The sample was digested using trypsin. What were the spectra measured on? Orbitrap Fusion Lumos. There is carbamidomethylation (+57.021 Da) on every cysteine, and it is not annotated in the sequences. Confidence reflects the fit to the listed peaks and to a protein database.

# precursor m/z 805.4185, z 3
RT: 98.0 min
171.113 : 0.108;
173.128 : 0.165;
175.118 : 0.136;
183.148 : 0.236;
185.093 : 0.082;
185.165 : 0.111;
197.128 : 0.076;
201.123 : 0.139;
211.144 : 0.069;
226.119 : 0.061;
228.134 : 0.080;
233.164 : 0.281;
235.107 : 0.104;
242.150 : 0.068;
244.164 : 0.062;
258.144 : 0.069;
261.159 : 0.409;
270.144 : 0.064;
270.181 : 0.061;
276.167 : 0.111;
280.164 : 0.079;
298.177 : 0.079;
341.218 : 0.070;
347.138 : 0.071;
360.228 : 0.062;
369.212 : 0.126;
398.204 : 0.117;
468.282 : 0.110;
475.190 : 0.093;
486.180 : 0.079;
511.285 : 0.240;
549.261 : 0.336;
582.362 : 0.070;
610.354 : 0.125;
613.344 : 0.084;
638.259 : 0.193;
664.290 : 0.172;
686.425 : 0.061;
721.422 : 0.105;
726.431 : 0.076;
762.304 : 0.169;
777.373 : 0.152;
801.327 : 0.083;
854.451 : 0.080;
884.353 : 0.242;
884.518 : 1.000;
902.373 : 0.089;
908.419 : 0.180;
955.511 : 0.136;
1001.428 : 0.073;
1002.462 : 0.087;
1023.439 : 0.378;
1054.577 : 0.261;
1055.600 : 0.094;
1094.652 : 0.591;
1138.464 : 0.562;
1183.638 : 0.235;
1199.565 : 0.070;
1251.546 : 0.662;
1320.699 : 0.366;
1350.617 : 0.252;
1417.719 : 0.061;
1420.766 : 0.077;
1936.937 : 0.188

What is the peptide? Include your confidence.
M[Oxidation]AQQYYTVYGVPIPTAQLVQK
Confidence: high, 99%

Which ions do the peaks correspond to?
- y4(2+), 244.164
- y2-17, 258.144
- internal-PTA, 270.144
- internal-QLV, 341.218
- b3, 347.138
- internal-PTAQ, 398.204
- b4, 475.190
- internal-PTAQL, 511.285
- internal-PTAQLV, 610.354
- b5, 638.259
- y6, 686.425
- b6, 801.327
- b7-18, 884.353
- y8, 884.518
- b7, 902.373
- b8, 1001.428
- y10, 1094.652